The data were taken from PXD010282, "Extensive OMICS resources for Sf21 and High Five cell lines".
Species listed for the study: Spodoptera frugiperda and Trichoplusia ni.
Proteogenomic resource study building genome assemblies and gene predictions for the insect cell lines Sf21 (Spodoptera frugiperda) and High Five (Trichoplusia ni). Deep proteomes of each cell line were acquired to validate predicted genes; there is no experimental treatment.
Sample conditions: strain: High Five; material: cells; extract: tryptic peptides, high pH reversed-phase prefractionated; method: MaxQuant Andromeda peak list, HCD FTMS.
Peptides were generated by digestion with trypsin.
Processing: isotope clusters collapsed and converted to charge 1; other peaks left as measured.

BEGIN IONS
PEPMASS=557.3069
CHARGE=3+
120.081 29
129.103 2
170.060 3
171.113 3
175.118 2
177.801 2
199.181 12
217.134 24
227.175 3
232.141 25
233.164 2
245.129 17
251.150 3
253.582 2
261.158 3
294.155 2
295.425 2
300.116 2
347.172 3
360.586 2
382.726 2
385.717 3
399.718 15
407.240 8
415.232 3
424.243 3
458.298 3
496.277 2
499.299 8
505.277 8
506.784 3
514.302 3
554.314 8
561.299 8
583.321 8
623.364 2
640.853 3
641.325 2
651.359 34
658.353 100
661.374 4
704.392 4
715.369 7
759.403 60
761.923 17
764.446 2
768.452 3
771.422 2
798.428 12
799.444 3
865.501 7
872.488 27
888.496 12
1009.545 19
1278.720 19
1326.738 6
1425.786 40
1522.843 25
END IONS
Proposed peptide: FPFLGVHITPTIDGR
Chance of being right: 99%
Other possibilities: -
PTMs: none; Formula: C79H120N20O20; Monoisotopic mass: 1668.8988 Da; Precursor error: +0.1 ppm; Matched intensity: 84%; Bonds covered: 12 of 14; From protein: L-2-hydroxyglutarate dehydrogenase, mitochondrial (LOC113497247, A0A7E5VW01); Residues: 292-306; Order not fixed by the main ion series: G5-V6, T11-I12
Fragment annotation: imm(F) at 120.081, internal-LG at 171.113, y1 at 175.118, a2 at 217.134, y2 at 232.141, internal-FL-28 at 233.164, b2 at 245.129, internal-HI at 251.150, internal-FL at 261.158, internal-GVH at 294.155, y3 at 347.172, b7(2+) at 399.718, internal-LGVH at 407.240, internal-PFLG at 415.232, y9-18(2+) at 496.277, b4 at 505.277, b9(2+) at 506.784, internal-PFLGV at 514.302, y5 at 561.299, y11(2+) at 583.321, y6-17 at 641.325, internal-PFLGVH at 651.359, y6 at 658.353, b6 at 661.374, y13-18(2+) at 704.392, y7 at 759.403, y14(2+) at 761.923, b7 at 798.428, y8 at 872.488, y9 at 1009.545, y12 at 1278.720, y13 at 1425.786, y14 at 1522.843